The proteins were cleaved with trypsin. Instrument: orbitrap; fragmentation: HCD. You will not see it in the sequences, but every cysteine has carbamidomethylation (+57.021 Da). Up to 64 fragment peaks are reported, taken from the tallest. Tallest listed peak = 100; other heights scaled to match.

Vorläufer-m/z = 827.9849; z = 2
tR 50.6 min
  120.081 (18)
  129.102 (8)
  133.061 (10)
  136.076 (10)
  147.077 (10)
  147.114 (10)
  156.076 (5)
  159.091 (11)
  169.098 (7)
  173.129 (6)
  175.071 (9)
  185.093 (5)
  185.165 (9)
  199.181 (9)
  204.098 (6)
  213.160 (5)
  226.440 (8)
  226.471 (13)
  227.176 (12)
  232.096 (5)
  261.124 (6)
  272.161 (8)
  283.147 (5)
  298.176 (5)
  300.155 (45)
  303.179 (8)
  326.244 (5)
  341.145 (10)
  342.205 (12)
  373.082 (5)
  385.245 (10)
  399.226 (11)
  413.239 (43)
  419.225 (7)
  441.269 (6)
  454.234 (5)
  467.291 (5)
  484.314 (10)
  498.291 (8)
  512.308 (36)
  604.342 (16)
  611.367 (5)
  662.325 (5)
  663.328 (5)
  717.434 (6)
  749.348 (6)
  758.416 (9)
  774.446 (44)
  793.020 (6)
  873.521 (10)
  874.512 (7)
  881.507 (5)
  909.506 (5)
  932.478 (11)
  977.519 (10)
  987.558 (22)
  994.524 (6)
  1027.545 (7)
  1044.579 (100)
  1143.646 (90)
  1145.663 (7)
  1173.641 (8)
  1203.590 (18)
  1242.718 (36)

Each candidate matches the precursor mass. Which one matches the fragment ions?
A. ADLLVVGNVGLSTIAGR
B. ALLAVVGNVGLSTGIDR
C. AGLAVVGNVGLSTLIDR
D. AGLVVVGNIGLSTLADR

A (ADLLVVGNVGLSTIAGR). Ion types: b and y; matched: 12 for A, 0 for B, 1 for C and 0 for D.

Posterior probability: 90%
Peaks accounted for:
- 303.18: y3+
- 604.34: y6+
- 774.45: y8+
- 873.52: y9+
- 987.56: y10+
- 1044.58: y11+
- 1143.65: y12+
- 1242.72: y13+
- 300.16: b3+
- 413.24: b4+
- 512.31: b5+
- 881.51: b9+
- 1027.55: y11-NH3+
- 272.16: a3+
- 385.25: a4+
- 484.31: a5+
- 185.17: internal LV-CO
- 199.18: internal LL-CO
- 213.16: internal LV
- 227.18: internal LL
- 326.24: internal LLV
- 342.21: internal DLL
- 441.27: internal DLLV